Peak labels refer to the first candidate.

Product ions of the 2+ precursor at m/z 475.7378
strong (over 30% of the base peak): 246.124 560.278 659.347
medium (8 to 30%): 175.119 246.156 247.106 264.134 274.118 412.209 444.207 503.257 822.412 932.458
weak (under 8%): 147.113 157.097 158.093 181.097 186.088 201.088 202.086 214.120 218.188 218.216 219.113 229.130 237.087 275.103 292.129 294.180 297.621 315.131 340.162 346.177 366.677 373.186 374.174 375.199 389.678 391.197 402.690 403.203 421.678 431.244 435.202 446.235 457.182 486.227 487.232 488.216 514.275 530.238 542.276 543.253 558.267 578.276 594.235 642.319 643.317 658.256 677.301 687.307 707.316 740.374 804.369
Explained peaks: 175.119 (y1 +R), 446.235 (y4 +GDV), 560.278 (y5 +N), 659.347 (y6 +V), 292.129 (b2 +W(+3.99)T), 391.197 (b3 +V), 158.093 (y1-NH3), 543.253 (y5-NH3), 642.319 (y6-NH3), 274.118 (b2-H2O), 373.186 (b3-H2O), 487.232 (b4-H2O), 488.216 (b4-NH3), 264.134 (a2), 214.120 (internal-VN)
Leading candidate: W(+3.99)TVNGDVR
Confidence: 0.90
Modifications: oxidation to kynurenine on W1
Error: -0.7 ppm
Matched intensity: 48%
From protein: Histone-lysine N-methyltransferase NSD3 (NSD3, Q9BZ95)
Protein positions: 1235-1242
Taxon: Homo sapiens
Residues the ladder does not order: W1-T2, G5-V7

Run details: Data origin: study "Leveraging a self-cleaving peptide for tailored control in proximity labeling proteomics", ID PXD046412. The specimen is from Homo sapiens. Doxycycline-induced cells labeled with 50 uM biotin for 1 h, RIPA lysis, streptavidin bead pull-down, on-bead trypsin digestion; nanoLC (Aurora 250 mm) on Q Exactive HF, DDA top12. The sample: material: cells; extract: streptavidin pull-down of biotinylated proteins. The proteins underwent trypsin digestion. Instrument of acquisition: Q Exactive HF. These are deconvoluted peaks, so an ion of higher charge, the precursor included, can appear at its 1+ m/z.